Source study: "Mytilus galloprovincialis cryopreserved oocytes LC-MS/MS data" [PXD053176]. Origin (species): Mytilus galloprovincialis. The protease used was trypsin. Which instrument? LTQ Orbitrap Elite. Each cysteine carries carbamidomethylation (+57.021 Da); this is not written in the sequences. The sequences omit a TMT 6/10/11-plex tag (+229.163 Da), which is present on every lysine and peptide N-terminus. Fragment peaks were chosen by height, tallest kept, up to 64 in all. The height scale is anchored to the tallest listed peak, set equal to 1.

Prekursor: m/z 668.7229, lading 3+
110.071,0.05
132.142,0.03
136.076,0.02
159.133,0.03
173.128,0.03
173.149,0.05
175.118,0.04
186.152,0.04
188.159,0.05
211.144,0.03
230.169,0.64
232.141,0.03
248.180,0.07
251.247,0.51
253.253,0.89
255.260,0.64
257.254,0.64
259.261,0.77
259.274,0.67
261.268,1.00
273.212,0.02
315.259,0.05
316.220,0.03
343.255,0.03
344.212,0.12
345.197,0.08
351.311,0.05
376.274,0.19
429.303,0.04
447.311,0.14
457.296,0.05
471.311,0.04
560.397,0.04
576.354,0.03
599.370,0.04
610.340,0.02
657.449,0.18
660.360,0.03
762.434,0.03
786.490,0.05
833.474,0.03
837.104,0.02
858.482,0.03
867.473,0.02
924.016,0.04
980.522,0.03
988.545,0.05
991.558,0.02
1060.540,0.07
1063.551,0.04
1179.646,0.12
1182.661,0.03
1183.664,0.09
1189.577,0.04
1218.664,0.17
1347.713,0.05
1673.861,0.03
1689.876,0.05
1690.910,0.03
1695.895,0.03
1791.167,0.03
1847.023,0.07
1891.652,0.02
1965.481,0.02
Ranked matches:
1) NLSKDSDEPLAK, probability 90%
Elemental formula: C79[13C]12H153N18[15N]3O28
Mass error: -1.9 ppm
Share of listed intensity explained: 20%
Cleavages seen: 8 of 11
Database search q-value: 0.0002
Observed mass: 2003.147 Da
Matched peaks:
110.071,0.05 "none"
132.142,0.03 "none"
136.076,0.02 "none"
159.133,0.03 "none"
173.128,0.03 "none"
173.149,0.05 "none"
175.118,0.04 "none"
186.152,0.04 "none"
188.159,0.05 "none"
211.144,0.03 "none"
230.169,0.64 "whole tag"
232.141,0.03 "none"
248.180,0.07 "none"
251.247,0.51 "none"
253.253,0.89 "none"
255.260,0.64 "none"
257.254,0.64 "none"
259.261,0.77 "none"
259.274,0.67 "none"
261.268,1.00 "none"
273.212,0.02 "none"
315.259,0.05 "none"
316.220,0.03 "a1"
343.255,0.03 "none"
344.212,0.12 "b1"
345.197,0.08 "none"
351.311,0.05 "none"
376.274,0.19 "y1"
429.303,0.04 "a2"
447.311,0.14 "y2"
457.296,0.05 "b2"
471.311,0.04 "none"
560.397,0.04 "y3"
576.354,0.03 "none"
599.370,0.04 "none"
610.340,0.02 "none"
657.449,0.18 "y4"
660.360,0.03 "none"
762.434,0.03 "none"
786.490,0.05 "y5"
833.474,0.03 "none"
837.104,0.02 "none"
858.482,0.03 "none"
867.473,0.02 "none"
924.016,0.04 "none"
980.522,0.03 "none"
988.545,0.05 "y7"
991.558,0.02 "none"
1060.540,0.07 "none"
1063.551,0.04 "none"
1179.646,0.12 "none"
1182.661,0.03 "none"
1183.664,0.09 "none"
1189.577,0.04 "none"
1218.664,0.17 "b7"
1347.713,0.05 "b8"
1673.861,0.03 "none"
1689.876,0.05 "none"
1690.910,0.03 "none"
1695.895,0.03 "none"
1791.167,0.03 "none"
1847.023,0.07 "none"
1891.652,0.02 "none"
1965.481,0.02 "none"